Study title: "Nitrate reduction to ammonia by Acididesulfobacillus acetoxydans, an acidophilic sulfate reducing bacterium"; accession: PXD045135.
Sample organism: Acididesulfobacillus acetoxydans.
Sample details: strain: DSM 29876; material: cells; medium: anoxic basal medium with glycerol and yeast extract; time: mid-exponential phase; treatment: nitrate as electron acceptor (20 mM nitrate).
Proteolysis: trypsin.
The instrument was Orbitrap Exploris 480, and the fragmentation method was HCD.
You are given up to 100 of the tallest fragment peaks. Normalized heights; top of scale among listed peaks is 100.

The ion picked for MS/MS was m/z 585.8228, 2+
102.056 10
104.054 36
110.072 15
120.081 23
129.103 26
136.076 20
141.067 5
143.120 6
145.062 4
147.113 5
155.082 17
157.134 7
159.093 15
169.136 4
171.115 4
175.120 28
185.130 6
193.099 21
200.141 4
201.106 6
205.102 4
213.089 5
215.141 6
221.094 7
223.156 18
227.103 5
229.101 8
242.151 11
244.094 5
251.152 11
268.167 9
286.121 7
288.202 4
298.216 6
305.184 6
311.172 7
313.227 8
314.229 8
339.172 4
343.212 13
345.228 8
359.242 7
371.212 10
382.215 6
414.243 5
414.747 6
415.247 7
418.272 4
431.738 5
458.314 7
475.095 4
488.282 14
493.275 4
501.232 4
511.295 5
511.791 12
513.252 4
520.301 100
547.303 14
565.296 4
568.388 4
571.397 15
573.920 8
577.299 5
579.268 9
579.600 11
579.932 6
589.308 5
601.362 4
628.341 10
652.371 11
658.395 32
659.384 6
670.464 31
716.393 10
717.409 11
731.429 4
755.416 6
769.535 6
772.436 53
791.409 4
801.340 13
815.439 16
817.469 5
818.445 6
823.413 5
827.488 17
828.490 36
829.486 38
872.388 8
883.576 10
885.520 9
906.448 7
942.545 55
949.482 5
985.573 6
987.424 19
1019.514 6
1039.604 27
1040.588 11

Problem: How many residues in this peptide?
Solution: Peptide length = 11 residues.

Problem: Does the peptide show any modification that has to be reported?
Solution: No, there is none to report.

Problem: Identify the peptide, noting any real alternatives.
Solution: MPGLNGIEAIR - very strong

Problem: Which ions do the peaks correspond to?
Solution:
* 175.120 = y1 +R
* 288.202 = y2 +I
* 359.242 = y3 +A
* 488.282 = y4 +E
* 601.362 = y5 +I
* 658.395 = y6 +G
* 772.436 = y7 +N
* 885.520 = y8 +L
* 942.545 = y9 +G
* 1039.604 = y10 +P
* 520.301 = y10²⁺
* 229.101 = b2 +MP
* 286.121 = b3 +G
* 513.252 = b5 +LN
* 755.416 = y7-NH3
* 511.295 = y10-H2O²⁺
* 511.791 = y10-NH3²⁺
* 201.106 = a2
* 577.299 = precursor-NH3²⁺
* 268.167 = internal-PGL
* 102.056 = Imm-E
* 104.054 = Imm-M
Probable co-eluting peptide: EGGLYAYLGTK, charge 2, m/z 586.31; its peaks: y1 147.113, b3 244.094, y3 305.184, y6 652.371, y7 815.439